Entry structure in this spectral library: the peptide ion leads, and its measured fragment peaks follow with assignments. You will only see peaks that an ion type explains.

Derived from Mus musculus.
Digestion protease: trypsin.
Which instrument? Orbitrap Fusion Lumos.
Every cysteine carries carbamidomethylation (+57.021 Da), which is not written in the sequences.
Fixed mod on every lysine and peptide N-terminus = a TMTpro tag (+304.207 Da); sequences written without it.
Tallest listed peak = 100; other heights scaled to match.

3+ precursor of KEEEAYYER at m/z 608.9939
136.077 <48.8> imm Y
158.094 <18.0> y1-NH3
175.120 <100.0> y1
305.217 <15.7> cleaved tag
450.200 <21.6> y3-NH3
562.837 <26.7> b4++
598.349 <12.6> b5++
701.332 <34.0> y5
830.377 <15.4> y6
959.424 <11.7> y7
Probability: 0.99